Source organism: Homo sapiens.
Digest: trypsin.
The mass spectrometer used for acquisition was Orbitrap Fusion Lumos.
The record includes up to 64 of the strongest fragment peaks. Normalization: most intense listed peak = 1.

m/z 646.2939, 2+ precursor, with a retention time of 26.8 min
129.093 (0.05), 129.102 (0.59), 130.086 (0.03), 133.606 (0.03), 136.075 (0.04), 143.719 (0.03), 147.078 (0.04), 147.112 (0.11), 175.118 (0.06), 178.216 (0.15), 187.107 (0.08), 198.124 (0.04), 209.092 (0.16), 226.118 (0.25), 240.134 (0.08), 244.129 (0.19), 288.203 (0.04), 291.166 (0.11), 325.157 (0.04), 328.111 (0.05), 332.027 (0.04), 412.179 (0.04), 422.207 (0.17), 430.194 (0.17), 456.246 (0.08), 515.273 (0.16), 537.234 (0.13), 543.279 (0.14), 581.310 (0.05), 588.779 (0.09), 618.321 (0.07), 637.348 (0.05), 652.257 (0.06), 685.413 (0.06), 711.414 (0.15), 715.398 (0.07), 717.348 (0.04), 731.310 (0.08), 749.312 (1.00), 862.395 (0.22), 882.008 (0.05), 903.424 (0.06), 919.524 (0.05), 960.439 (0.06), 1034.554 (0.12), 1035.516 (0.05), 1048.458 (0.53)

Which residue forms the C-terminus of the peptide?
K = lysine.

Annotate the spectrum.
129.102 -> y1-H2O, 130.086 -> y1-NH3, 147.112 -> y1, 226.118 -> b2-H2O, 244.129 -> b2, 291.166 -> y3, 328.111 -> int PDD, 412.179 -> b4-H2O, 422.207 -> y4, 430.194 -> b4, 537.234 -> y5, 543.279 -> b5, 588.779 -> y11(2+), 652.257 -> y6, 731.310 -> y7-H2O, 749.312 -> y7, 862.395 -> y8, 1048.458 -> y10

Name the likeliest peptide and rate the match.
DKGEIPDDMGSK (99%)

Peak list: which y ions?
y1, y3, y4, y5, y6, y7, y8, y10 and y11.

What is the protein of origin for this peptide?
Disks large homolog 1 (DLG1, Q12959), residues 666 to 677.

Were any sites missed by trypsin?
1 left uncut: after K2.